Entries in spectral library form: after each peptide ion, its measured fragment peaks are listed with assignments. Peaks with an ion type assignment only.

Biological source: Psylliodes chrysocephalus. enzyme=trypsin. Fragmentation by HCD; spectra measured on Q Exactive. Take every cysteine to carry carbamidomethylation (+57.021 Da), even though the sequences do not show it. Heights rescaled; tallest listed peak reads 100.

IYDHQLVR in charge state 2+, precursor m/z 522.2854
86.097 100 immonium L/I
110.072 14 immonium H
136.076 36 immonium Y
175.118 24 y1+
249.159 40 a2+
253.093 4 int DH
274.187 7 y2+
277.154 7 b2+
326.698 39 y5++
384.211 21 y6++
387.271 11 y3+
456.738 20 y7-H2O++
465.743 56 y7++
513.276 9 precursor-H2O++
513.766 23 precursor-NH3++
515.330 22 y4+
652.388 28 y5+
767.412 41 y6+
912.476 11 y7-H2O+
930.478 16 y7+
Certainty: 99%

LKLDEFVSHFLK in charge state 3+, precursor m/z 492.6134
110.072 11 immonium H
120.081 45 immonium F
129.102 100 y1-H2O+
130.087 9 y1-NH3+
147.113 14 y1+
242.185 8 b2+
316.181 3 y5++
358.162 7 int LDE
372.166 13 int SHF
392.144 6 int DEF
407.266 10 y3+
454.918 3 y11+++
471.235 3 int FVSH
485.248 5 int SHFL
494.767 6 y8-H2O++
544.323 6 y4+
561.282 11 y9++
599.342 5 b5+
608.825 3 b10++
617.827 14 y10++
631.357 28 y5+
681.879 11 y11++
730.426 15 y6+
746.403 6 b6+
877.488 10 y7+
1006.527 7 y8+
1121.557 6 y9+
Certainty: 99%

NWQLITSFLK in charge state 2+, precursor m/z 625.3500
101.071 20 immonium Q
120.081 72 immonium F
129.102 18 y1-H2O+
130.086 13 y1-NH3+
147.113 26 y1+
159.092 30 immonium W
260.197 13 y2+
273.135 100 a2+
284.101 13 b2-NH3+
301.129 30 b2+
407.265 11 y3+
412.160 7 b3-NH3+
429.188 27 b3+
494.296 12 y4+
595.345 32 y5+
708.434 28 y6+
821.512 45 y7+
932.543 22 y8-NH3+
949.572 43 y8+
Certainty: 99%

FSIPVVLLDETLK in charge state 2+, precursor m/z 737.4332
120.081 22 immonium F
129.102 5 y1-H2O+
130.086 3 y1-NH3+
147.113 6 y1+
169.133 47 int PV-CO
173.128 3 int SI-CO
183.150 2 int IP-CO
197.128 44 int PV
201.123 4 int SI
207.113 13 a2+
211.143 4 int IP
213.159 2 int VL
215.139 2 int TL
217.098 16 b2-H2O+
235.108 35 b2+
260.197 3 y2+
296.196 27 int PVV
310.212 3 int IPV
330.181 23 b3-H2O+
361.244 5 y3+
409.280 14 int IPVV
472.275 2 y4-H2O+
490.287 10 y4+
522.366 5 int PVVLL
563.840 47 y10++
605.313 14 y5+
620.387 3 y11++
637.392 5 int PVVLLD
718.398 21 y6+
831.481 33 y7+
930.551 57 y8+
1029.620 15 y9+
1108.665 3 y10-H2O+
1126.672 100 y10+
1239.746 3 y11+
Certainty: 99%

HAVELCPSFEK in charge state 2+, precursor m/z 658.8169
110.072 74 immonium H
120.081 12 immonium F
129.102 18 y1-H2O+
130.086 12 y1-NH3+
133.043 8 immonium C(cam)
147.113 26 y1+
181.108 39 a2+
209.103 100 b2+
258.143 10 y2-H2O+
276.155 10 y2+
290.161 20 b3-H2O+
308.171 17 b3+
423.224 8 y3+
437.213 11 b4+
461.202 5 int PSFE
550.301 11 b5+
589.298 3 y5-H2O+
607.310 34 y5+
649.810 14 precursor-H2O++
710.331 21 b6+
767.337 12 y6+
876.397 6 b8-H2O+
880.428 10 y7+
1009.463 19 y8+
1108.533 45 y9+
1170.527 4 b10+
1171.526 5 b10+ 13C
1179.576 27 y10+
Certainty: 99%

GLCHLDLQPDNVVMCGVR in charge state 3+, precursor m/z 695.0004
143.118 12 a2+
175.121 10 y1+
327.130 39 int PDN
331.209 6 y3+
405.202 7 b7++
426.197 15 int PDNV
468.202 8 b4+
491.240 20 y4+
565.260 6 y10-NH3++
573.774 18 y10++
581.288 14 b5+
622.280 64 y5+
678.307 6 b6-H2O+
681.824 10 b12++
721.348 100 y6+
781.400 6 a7+
809.399 35 b7+
820.418 15 y7+
934.459 34 y8+
937.456 56 b8+
1049.493 11 y9+
1129.510 9 y10-NH3+
1146.537 42 y10+
Certainty: 99%